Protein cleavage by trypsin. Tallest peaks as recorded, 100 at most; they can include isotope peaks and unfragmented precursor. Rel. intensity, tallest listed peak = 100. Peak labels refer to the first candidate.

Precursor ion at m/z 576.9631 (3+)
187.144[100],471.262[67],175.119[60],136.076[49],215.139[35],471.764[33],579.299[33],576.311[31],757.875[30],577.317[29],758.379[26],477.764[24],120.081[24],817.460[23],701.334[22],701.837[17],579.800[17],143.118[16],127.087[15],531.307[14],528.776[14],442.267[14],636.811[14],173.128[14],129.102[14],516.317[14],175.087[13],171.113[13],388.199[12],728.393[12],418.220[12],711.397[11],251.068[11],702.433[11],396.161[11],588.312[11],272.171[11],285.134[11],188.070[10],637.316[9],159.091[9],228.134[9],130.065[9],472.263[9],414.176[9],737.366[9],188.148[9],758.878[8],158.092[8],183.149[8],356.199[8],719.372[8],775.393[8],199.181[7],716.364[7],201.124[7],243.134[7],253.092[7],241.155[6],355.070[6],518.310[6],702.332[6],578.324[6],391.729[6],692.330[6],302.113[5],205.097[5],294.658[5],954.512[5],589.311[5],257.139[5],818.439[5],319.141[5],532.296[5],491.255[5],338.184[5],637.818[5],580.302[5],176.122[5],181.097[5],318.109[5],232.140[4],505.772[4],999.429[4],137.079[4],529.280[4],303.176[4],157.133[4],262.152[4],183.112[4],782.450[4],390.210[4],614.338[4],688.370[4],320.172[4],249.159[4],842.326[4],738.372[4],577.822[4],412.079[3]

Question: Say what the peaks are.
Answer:
- 175.119: y1 +R
- 516.317: y4 +LVE
- 728.393: y6 +PD
- 471.262: y8++ +GR
- 528.776: y9++ +N[+0.9840]
- 579.299: y10++ +T
- 636.811: y11++ +D
- 701.334: y12++ +E
- 757.875: y13++ +I
- 215.139: b2 +TL
- 158.092: y1-NH3
- 692.330: y12-H2O++
- 187.144: a2
- 176.122: y1 iso1
- 188.148: a2 iso1
- 471.764: y8++ iso1
- 472.263: y8++ iso2
- 529.280: y9++ iso1
- 579.800: y10++ iso1
- 580.302: y10++ iso2
- 637.316: y11++ iso1
- 637.818: y11++ iso2
- 701.837: y12++ iso1
- 758.379: y13++ iso1
- 758.878: y13++ iso2

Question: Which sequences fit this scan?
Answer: {"TLIEDTN[+0.9840]GRPDLVER": 0.99}

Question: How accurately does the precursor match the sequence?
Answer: Referenced to the computed m/z of 576.9636, the error is -0.9 ppm.